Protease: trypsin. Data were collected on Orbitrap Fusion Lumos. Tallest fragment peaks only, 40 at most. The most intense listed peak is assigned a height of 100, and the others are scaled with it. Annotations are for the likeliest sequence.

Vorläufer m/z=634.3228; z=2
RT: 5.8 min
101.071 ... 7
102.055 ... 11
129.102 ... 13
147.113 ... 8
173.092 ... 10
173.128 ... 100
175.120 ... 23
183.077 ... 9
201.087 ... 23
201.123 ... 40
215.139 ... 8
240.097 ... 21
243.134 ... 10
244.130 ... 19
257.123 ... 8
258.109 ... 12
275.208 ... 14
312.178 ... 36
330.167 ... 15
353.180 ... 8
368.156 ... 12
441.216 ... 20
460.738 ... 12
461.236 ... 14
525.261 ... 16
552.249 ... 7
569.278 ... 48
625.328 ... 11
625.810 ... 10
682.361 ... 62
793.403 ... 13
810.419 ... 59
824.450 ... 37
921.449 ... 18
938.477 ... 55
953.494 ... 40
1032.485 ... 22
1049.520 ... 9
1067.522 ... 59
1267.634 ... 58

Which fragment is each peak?
175.120  y1 +R
312.178  y2 +H
441.216  y3 +E
569.278  y4 +Q
682.361  y5 +L
810.419  y6 +Q
938.477  y7 +Q
1067.522  y8 +E
201.123  b2 +SL
330.167  b3 +E
552.249  y4-NH3
921.449  y7-NH3
460.738  y7-H2O^2
1049.520  y8-H2O
525.261  y8-H2O^2
173.128  a2
625.810  precursor-NH3^2
1267.634  precursor
215.139  internal LE-CO
240.097  internal EQ-H2O
243.134  internal LE
257.123  internal QQ
258.109  internal EQ
101.071  Imm-Q
102.055  Imm-E
461.236  y7-H2O^2 13C

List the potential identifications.
SLEQQLQEHR
Certainty: 99%

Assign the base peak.
The signal at m/z 173.128 is annotated a2: the first 2 residues (SL), charge 1+, minus CO.